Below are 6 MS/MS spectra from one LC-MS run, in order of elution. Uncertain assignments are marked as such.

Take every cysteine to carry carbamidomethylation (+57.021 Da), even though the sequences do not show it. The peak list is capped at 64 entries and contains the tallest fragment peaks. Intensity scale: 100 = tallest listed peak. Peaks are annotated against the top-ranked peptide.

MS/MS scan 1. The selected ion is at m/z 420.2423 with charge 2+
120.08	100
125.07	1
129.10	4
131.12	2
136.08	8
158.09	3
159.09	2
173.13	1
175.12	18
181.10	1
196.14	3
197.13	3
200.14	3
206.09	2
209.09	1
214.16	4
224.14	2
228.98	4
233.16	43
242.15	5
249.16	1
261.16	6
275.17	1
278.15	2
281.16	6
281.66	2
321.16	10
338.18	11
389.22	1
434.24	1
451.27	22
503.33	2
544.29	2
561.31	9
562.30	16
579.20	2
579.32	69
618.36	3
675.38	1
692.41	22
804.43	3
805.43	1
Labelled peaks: no ion series assigned
Sequences that fit: unknown

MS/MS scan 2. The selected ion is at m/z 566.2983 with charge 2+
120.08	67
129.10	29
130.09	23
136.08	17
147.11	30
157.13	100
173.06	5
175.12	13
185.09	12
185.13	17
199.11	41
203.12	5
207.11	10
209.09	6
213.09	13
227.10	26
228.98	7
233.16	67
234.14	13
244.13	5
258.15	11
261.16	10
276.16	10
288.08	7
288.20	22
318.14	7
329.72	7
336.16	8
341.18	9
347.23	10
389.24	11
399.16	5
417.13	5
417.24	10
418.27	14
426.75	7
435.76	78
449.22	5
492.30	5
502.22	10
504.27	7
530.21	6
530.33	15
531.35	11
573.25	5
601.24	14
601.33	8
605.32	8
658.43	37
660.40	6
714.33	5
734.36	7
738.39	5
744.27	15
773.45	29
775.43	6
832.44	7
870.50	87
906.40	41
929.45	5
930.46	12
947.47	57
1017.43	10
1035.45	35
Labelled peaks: 147.11 [y1+ +K]; 234.14 [y2+ +S]; 347.23 [y3+ +I]; 418.27 [y4+ +A]; 714.33 [b6+]; 129.10 [y1-H2O+]; 130.09 [y1-NH3+]
Sequences that fit:
1. VEEEQVAISK (0.65)
2. other (0.35)
Likely interfering peptide: FLPDKIEIR (2+), giving 261.16 [b2+]; 288.20 [y2+]; 417.24 [y3+]; 530.33 [y4+]; 601.33 [b5+]; 658.43 [y5+]; 773.45 [y6+]; 870.50 [y7+]

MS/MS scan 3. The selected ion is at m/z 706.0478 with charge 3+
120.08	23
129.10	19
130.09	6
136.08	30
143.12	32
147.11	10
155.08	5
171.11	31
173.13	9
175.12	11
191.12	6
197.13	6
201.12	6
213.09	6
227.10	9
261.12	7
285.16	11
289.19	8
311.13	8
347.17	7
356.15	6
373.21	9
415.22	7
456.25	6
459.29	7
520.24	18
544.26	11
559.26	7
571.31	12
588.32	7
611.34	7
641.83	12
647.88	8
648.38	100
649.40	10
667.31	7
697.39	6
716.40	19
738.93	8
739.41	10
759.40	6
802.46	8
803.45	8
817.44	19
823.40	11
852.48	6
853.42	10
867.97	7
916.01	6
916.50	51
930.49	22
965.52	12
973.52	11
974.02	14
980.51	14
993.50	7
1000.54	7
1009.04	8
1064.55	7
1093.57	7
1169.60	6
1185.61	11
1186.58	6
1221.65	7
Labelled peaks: no ion series assigned
Sequences that fit: no peptide assigned

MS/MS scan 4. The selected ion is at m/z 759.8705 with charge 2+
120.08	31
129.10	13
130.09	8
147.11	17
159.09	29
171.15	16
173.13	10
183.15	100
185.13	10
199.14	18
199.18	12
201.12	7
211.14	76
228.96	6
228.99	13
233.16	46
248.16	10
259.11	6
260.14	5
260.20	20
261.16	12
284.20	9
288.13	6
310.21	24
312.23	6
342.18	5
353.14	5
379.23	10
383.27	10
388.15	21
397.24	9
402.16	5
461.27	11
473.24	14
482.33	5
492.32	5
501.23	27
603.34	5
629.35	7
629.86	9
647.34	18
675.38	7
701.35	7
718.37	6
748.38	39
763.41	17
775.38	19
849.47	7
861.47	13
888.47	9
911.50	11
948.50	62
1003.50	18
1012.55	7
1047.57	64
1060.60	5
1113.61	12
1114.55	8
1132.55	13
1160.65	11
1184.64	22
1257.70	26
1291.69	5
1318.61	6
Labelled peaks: no ion series assigned
Sequences that fit: unassigned
Several fragments fit a peptide of similar m/z: FIPIVSITGENVTK (2+), giving 147.11 [y1+]; 248.16 [y2+]; 261.16 [b2+]; 461.27 [y4+]; 647.34 [y6+]; 748.38 [y7+]; 861.47 [y8+]; 948.50 [y9+]; 1047.57 [y10+]; 1160.65 [y11+]; 1257.70 [y12+]

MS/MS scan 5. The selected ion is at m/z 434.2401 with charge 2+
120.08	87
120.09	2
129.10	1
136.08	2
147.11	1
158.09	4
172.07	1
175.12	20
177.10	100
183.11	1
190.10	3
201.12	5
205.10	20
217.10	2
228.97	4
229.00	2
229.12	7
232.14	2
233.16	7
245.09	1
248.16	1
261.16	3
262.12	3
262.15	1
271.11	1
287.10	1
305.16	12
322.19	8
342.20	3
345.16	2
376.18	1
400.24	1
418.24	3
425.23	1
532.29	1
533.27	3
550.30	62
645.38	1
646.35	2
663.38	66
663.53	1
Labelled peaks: no ion series assigned
Sequences that fit: no confident match

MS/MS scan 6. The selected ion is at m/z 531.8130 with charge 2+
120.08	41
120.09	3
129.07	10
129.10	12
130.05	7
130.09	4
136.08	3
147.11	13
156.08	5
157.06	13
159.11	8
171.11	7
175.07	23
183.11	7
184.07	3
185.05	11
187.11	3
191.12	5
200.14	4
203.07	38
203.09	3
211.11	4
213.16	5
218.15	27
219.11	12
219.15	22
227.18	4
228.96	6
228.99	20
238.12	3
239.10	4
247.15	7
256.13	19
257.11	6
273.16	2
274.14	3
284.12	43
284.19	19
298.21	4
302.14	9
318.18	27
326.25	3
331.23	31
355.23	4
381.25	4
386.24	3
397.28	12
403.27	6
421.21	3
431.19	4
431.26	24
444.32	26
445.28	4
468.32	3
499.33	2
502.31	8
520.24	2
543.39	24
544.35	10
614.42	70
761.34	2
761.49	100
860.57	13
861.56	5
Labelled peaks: no ion series assigned
Sequences that fit: not identified

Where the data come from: Recorded for this sample: organism: Metallosphaera javensis; material: whole cells; treatment: none (host monoculture). enzyme=trypsin. Spectra from Orbitrap Exploris 480, fragmentation method HCD.